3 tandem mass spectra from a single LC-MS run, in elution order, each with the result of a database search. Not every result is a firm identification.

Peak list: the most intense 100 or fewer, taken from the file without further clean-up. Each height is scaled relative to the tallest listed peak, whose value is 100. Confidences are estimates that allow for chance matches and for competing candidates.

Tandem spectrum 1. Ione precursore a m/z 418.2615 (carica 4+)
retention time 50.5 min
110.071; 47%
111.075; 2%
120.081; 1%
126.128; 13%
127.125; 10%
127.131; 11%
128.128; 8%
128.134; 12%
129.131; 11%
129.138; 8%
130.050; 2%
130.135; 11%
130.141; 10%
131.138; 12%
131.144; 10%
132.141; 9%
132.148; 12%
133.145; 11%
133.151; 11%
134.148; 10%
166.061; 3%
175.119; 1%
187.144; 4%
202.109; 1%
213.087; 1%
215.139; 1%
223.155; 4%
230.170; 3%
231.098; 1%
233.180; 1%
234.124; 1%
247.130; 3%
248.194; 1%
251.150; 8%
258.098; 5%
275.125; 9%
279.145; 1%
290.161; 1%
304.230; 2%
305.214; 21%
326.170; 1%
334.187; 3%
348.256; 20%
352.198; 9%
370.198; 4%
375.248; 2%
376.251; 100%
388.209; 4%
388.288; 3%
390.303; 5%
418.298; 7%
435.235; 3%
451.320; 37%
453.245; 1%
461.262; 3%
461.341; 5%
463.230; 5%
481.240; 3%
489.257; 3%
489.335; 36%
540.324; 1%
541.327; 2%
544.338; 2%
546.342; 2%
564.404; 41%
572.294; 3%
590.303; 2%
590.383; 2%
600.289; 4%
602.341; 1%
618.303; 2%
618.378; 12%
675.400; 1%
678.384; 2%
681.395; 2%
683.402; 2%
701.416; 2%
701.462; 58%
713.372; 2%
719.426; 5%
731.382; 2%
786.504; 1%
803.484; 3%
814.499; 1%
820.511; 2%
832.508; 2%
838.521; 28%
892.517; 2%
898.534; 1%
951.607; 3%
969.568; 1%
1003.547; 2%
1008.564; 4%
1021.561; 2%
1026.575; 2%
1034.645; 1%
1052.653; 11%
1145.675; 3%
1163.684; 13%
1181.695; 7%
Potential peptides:
1. [TMTpro]-ALETIHHLK[TMTpro] (confidence 99%)
Measured neutral mass: 1669.017 Da
Order taken from the database: none
Marked peaks:
b1	376.251
y3	701.462
Imm-H	110.071
y2	564.404
y1	451.320
b2	489.335
y4	838.521
intact tag	305.214
a1	348.256
tag reporter	126.128
y7-H2O	1163.684
tag reporter	128.134
tag reporter	132.148
b3	618.378
tag reporter	131.138
tag reporter	129.131
tag reporter	133.145
tag reporter	127.131
tag reporter	133.151
tag reporter	130.135
y6	1052.653
tag reporter	127.125
tag reporter	130.141
tag reporter	134.148
tag reporter	131.144
HH internal	275.125
tag reporter	132.141
TIH internal	352.198
tag reporter	129.138
IH internal	251.150
tag reporter	128.128
y7	1181.695
a2	461.341
b4	719.426
IH-CO internal	223.155
TI-CO internal	187.144
IHH internal	388.209
y5	951.607
HH-CO internal	247.130
ETIH internal	481.240
TIH-H2O internal	334.187
TIHH internal	489.257
b4-H2O	701.416
b5	832.508
y4-H2O	820.511
Imm-H+i	111.075
a3	590.383
y6-H2O	1034.645
b6	969.568
TI internal	215.139
b5-H2O	814.499
ET-H2O internal	213.087
ET internal	231.098

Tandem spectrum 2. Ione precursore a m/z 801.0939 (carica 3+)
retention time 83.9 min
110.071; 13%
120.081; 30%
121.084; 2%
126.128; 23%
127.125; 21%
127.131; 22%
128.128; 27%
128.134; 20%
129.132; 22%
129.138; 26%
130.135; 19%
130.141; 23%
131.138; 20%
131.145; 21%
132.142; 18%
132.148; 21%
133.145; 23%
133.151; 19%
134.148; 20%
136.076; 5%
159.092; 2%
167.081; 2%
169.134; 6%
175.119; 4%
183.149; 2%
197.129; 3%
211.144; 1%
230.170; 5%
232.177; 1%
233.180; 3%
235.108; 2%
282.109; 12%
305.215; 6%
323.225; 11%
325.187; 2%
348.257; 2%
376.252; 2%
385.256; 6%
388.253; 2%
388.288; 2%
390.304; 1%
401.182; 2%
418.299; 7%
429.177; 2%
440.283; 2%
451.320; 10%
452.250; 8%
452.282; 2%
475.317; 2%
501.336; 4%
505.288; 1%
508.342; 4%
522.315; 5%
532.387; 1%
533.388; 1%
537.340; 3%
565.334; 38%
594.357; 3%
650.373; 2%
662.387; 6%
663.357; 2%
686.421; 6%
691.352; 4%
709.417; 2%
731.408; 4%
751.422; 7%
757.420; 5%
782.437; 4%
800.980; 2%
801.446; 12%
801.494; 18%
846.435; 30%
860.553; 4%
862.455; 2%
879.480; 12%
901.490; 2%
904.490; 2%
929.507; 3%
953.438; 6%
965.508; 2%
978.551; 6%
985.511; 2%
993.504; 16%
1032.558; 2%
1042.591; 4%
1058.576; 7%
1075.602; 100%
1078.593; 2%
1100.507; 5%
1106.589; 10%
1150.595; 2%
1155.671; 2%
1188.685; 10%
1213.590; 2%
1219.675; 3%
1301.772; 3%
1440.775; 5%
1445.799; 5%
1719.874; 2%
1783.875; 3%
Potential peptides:
1. [TMTpro]-M[Oxidation]IP[Oxidation]C[Carbamidomethyl]DFLIPVQTQHPIR (confidence 60%)
Measured neutral mass: 2400.260 Da
Marked peaks:
y9	1075.602
b2	565.334
Imm-F	120.081
tag reporter	128.128
tag reporter	129.138
tag reporter	130.141
tag reporter	126.128
tag reporter	133.145
tag reporter	127.131
tag reporter	129.132
tag reporter	132.148
tag reporter	131.145
tag reporter	127.125
tag reporter	131.138
tag reporter	128.134
tag reporter	134.148
tag reporter	130.135
tag reporter	133.151
tag reporter	132.142
Imm-H	110.071
y7	879.480
y10	1188.685
b1	452.250
y6	751.422
y9-NH3	1058.576
y8	978.551
intact tag	305.215
PV-CO internal	169.134
b5	953.438
y3	385.256
b6	1100.507
y4	522.315
y1	175.119
b2-CH4SO	501.336
y13^2	782.437
PVQTQH internal	691.352
y11	1301.772
a2	537.340
PV internal	197.129
PVQ internal	325.187
y14^2	862.455
Imm-F+i	121.084
b7	1213.590
y5	650.373
IP-CO internal	183.149
y4-NH3	505.288
IP internal	211.144

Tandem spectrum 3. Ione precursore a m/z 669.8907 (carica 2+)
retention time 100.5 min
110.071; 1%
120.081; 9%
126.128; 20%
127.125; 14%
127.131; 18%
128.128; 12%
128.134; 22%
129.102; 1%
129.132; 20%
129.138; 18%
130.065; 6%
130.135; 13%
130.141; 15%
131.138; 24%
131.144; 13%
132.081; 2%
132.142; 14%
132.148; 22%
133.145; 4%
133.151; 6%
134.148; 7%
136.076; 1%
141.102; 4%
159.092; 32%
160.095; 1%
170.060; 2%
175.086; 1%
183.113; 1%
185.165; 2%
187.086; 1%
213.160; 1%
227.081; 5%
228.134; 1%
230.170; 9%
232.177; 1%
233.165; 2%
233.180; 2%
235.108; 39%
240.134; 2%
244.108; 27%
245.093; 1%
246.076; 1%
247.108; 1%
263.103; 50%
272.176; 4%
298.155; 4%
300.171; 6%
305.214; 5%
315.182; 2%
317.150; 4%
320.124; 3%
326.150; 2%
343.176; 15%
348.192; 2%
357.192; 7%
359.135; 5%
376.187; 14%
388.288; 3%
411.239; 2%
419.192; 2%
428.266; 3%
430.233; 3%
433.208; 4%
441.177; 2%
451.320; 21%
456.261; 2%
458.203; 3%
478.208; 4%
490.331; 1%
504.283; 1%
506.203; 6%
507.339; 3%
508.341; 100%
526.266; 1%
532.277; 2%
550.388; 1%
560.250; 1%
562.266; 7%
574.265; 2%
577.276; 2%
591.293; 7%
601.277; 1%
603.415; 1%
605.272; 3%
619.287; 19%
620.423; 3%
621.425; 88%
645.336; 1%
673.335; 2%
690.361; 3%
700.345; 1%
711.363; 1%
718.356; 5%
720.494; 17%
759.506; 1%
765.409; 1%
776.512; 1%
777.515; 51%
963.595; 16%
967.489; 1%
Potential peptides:
1. DFIWGVIGK[TMTpro] (confidence 99%)
From protein: Protein kinase C epsilon type (Prkce, P09216)
Measured neutral mass: 1337.767 Da
Order taken from the database: D1-F2
Marked peaks:
y2	508.341
y3	621.425
y5	777.515
b2	263.103
a2	235.108
Imm-W	159.092
WG internal	244.108
tag reporter	131.138
tag reporter	132.148
tag reporter	128.134
y1	451.320
tag reporter	129.132
tag reporter	126.128
b5	619.287
tag reporter	127.131
tag reporter	129.138
y4	720.494
y6	963.595
tag reporter	130.141
WGV internal	343.176
tag reporter	127.125
tag reporter	132.142
b3	376.187
tag reporter	130.135
tag reporter	131.144
tag reporter	128.128
Imm-F	120.081
tag reporter	134.148
a5	591.293
b4	562.266
IWG internal	357.192
IW internal	300.171
tag reporter	133.151
intact tag	305.214
b6	718.356
tag reporter	133.145
IW-CO internal	272.176
a6	690.361
VI-CO internal	185.165
IWGV internal	456.261
a3	348.192
y2-H2O	490.331
b5-H2O	601.277
y3-H2O	603.415
b2-H2O	245.093
Imm-W+i	160.095
b6-H2O	700.345
VI internal	213.160

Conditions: Sample origin: Rattus norvegicus. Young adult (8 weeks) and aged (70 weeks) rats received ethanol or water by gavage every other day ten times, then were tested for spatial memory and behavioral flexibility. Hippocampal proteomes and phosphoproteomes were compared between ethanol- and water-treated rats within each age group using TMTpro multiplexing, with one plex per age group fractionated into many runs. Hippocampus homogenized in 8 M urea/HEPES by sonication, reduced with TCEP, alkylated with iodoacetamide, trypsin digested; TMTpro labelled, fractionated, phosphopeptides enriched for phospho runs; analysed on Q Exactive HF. Experimental condition: material: hippocampus; time: young adult (8 weeks old at start); tmt mix: ethanol gavage and water gavage rats; fraction: 9. Proteins were cut into peptides with trypsin. The mass spectrometer used for acquisition was Q Exactive HF.